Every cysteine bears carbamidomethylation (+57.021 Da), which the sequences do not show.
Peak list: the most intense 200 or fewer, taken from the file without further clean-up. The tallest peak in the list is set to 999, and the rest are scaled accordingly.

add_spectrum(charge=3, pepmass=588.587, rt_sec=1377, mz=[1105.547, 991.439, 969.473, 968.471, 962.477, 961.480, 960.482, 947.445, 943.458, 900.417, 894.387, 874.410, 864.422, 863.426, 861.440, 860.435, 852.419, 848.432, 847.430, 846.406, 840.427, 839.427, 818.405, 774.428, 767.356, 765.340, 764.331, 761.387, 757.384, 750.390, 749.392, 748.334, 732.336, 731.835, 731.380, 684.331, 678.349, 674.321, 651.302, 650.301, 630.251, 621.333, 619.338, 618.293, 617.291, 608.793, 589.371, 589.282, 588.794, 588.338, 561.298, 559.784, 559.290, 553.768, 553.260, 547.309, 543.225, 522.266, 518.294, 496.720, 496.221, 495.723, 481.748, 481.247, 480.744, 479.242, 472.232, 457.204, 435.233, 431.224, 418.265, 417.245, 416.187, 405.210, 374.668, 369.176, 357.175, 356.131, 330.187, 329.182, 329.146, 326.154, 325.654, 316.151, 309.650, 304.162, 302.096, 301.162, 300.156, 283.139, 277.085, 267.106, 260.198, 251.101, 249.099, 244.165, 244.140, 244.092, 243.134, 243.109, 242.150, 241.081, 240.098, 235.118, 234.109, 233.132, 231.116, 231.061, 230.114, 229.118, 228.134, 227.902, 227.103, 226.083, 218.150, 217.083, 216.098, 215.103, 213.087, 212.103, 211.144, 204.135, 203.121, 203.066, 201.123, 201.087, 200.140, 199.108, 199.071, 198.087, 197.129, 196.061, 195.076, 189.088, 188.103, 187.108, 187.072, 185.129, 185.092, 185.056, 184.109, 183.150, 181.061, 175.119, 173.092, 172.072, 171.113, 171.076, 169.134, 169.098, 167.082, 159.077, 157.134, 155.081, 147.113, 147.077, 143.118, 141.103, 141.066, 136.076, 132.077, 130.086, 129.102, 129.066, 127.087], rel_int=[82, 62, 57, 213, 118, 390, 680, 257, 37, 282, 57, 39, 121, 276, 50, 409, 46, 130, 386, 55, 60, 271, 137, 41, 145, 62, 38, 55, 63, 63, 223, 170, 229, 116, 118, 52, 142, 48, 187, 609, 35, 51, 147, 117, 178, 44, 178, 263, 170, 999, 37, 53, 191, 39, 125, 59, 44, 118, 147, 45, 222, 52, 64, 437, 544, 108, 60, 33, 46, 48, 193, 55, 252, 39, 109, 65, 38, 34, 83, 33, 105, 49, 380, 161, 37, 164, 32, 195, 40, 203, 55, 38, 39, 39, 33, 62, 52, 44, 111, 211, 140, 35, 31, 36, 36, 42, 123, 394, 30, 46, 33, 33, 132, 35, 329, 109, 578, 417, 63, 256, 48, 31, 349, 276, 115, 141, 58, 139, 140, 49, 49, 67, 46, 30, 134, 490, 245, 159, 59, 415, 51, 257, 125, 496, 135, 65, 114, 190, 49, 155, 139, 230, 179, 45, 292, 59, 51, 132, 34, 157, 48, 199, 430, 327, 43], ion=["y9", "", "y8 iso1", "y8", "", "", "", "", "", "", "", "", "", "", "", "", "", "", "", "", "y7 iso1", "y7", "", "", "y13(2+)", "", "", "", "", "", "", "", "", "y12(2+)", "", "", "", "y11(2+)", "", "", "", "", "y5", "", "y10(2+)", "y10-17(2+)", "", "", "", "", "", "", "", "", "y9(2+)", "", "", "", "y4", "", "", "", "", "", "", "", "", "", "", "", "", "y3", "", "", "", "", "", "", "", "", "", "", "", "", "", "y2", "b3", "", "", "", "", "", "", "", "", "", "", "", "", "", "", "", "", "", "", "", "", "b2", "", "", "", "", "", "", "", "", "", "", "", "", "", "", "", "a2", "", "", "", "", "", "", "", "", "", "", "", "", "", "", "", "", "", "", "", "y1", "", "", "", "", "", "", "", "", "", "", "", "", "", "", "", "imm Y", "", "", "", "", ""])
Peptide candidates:
* DDADNQHEGYTTLER | high
Mods: none; Formula: C71H106N22O31; Cleavages seen: 12 of 14; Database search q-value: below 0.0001; Organism: Myxococcus xanthus
Another precursor seems to contribute: TNPNAMESIAK (2+, m/z 588.29): y1 147.113, b2 216.098, y2 218.150, y4 418.265, y5 547.309, y6 678.349, y7 749.392, y8 863.426, y9 960.482

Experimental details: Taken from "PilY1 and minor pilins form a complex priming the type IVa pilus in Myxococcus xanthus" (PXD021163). This sample is of Myxococcus xanthus DK 1622 origin. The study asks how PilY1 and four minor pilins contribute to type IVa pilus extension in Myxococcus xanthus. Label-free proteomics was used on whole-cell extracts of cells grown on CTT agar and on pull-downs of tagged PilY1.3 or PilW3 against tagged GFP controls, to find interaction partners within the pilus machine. Experimental condition: strain: DK1622 derivative. Proteins were cut into peptides with trypsin. MS used: Q Exactive.